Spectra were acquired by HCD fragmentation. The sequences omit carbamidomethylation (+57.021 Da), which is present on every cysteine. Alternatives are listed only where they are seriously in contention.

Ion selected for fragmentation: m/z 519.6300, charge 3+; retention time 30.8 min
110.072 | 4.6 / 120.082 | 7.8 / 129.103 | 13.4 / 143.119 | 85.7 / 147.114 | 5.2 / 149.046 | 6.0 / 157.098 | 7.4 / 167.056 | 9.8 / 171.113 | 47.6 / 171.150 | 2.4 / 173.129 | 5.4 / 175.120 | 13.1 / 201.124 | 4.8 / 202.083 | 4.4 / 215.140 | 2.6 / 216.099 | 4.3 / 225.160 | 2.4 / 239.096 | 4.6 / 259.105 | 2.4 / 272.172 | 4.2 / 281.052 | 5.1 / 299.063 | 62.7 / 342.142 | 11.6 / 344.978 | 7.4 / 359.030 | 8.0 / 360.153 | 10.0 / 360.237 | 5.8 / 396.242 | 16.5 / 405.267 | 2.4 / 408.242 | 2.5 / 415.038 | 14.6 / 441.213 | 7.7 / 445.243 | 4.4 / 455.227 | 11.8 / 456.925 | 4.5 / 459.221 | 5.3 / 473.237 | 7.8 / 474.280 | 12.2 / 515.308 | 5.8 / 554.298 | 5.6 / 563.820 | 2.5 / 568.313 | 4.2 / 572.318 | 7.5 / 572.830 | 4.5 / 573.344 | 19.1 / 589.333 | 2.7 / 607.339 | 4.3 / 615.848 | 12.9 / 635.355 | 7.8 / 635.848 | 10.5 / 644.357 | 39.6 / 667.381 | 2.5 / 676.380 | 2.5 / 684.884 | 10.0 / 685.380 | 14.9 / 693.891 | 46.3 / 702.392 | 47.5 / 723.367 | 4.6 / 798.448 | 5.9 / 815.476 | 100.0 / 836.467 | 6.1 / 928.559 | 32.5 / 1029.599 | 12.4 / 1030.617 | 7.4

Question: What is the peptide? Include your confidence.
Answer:
#1 AVVGSNTIIEVNGKR | 0.99

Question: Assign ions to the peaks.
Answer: {"y1": 175.12, "y3": 360.24, "y4": 474.28, "y5": 573.34, "y6": 702.39, "y7": 815.48, "y7^2+": 408.24, "y8": 928.56, "y9": 1029.60, "y9^2+": 515.31, "y11^2+": 615.85, "y12^2+": 644.36, "y13^2+": 693.89, "b2": 171.11, "y7-NH3": 798.45, "y10-NH3^2+": 563.82, "y12-H2O^2+": 635.36, "y12-NH3^2+": 635.85, "y13-H2O^2+": 684.88, "y13-NH3^2+": 685.38, "a2": 143.12, "internal VG-CO": 129.10, "internal VG": 157.10, "internal SN": 202.08, "internal TI": 215.14, "internal NT": 216.10, "internal GSN": 259.11, "internal GSNT": 360.15}